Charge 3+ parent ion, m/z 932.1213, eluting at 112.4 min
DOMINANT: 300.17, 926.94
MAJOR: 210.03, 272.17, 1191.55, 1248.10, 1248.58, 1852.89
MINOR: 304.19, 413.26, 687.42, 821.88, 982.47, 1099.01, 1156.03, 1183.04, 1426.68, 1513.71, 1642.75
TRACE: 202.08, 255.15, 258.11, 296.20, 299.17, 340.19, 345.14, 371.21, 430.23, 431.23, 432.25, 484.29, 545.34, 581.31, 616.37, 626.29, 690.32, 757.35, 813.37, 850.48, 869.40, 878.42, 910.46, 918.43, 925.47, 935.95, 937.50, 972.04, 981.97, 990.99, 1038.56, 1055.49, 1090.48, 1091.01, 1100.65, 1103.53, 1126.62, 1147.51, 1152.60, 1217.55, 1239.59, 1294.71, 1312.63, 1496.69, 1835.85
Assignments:
m/z 432.25: y(3)
m/z 545.34: y(4)
m/z 616.37: y(5)
m/z 687.42: y(6)
m/z 850.48: y(7)
m/z 937.50: y(8)
m/z 1038.56: y(9)
m/z 1312.63: y(11)
m/z 1426.68: y(12)
m/z 1513.71: y(13)
m/z 757.35: y(13)++
m/z 821.88: y(14)++
m/z 878.42: y(15)++
m/z 1852.89: y(16)
m/z 926.94: y(16)++
m/z 1055.49: y(18)++
m/z 1099.01: y(19)++
m/z 1156.03: y(20)++
m/z 1191.55: y(21)++
m/z 1248.10: y(22)++
m/z 300.17: b(2)
m/z 413.26: b(3)
m/z 484.29: b(4)
m/z 1152.60: b(10)
m/z 1642.75: b(14)
m/z 1496.69: y(13)-NH3
m/z 813.37: y(14)-NH3++
m/z 869.40: y(15)-H2O++
m/z 1835.85: y(16)-NH3
m/z 918.43: y(16)-NH3++
m/z 981.97: y(17)-H2O++
m/z 982.47: y(17)-NH3++
m/z 1147.51: y(20)-NH3++
m/z 1183.04: y(21)-NH3++
m/z 1239.59: y(22)-NH3++
m/z 581.31: b(5)-NH3
m/z 272.17: a(2)
m/z 202.08: internal-NS
m/z 258.11: internal-EQ
m/z 299.17: internal-LAN
m/z 340.19: internal-PIE
m/z 345.14: internal-SEQ
m/z 371.21: internal-WLA
Candidates:
1) LWLANSEQPIESNC(cam)NTSYAALREK (prob. 99%)
Mods: carbamidomethylation on C14 | Chemical formula: C120H188N34O41S | Calculated mass: 2793.3392 Da | Precursor mass error: +1.0 ppm | Bonds covered: 19 of 23 | Residues the ladder does not order: L1-W2, E7-Q8, R22-K24

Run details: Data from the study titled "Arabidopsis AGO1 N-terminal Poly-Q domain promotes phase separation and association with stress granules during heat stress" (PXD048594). Organism of origin: Arabidopsis thaliana. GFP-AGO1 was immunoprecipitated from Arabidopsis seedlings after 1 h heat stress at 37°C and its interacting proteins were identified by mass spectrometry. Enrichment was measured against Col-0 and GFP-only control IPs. The sample: material: seedlings, GFP immunoprecipitate. Protease: trypsin. Instrument | Q Exactive Plus.